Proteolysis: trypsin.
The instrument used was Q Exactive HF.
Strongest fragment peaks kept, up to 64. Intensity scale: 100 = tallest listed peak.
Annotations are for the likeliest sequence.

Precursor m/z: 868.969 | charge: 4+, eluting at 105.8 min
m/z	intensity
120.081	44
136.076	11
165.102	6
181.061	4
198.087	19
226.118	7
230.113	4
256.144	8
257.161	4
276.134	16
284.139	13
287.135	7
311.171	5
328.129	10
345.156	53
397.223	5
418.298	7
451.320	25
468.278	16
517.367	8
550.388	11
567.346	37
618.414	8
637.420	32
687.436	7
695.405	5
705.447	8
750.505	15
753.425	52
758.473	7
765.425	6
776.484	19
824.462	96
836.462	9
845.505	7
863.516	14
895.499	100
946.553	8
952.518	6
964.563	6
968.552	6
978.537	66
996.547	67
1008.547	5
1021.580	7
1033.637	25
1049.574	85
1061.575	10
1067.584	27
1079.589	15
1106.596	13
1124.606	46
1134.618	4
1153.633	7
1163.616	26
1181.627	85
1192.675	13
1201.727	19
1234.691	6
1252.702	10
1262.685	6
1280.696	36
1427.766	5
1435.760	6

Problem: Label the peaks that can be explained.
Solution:
y1 +K[TMTpro]	451.320
y2 +V	550.388
y3 +S	637.420
y4 +L	750.505
y6 +PW	1033.637
y8 +PA	1201.727
b1 +[TMTpro]-I	418.298
b2 +V	517.367
b3 +T	618.414
b4 +S	705.447
b5 +A	776.484
b6 +S	863.516
b7 +T	964.563
b8 +D	1079.589
b9 +L	1192.675
b11 +QD	1435.760
b4-H2O	687.436
b5-H2O	758.473
b6-H2O	845.505
b7-H2O	946.553
b8-H2O	1061.575
internal-PWL	397.223
F immonium	120.081
Y immonium	136.076

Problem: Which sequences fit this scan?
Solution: [TMTpro]-IVTSASTDLQDYTYYFVPAPWLSVK[TMTpro] - 0.99

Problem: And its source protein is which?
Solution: AP-2 complex subunit alpha-2 (Ap2a2, P18484), residues 236 to 260.

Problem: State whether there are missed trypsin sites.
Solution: No.

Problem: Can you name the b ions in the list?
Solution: b1, b2, b3, b4, b5, b6, b7, b8, b9 and b11.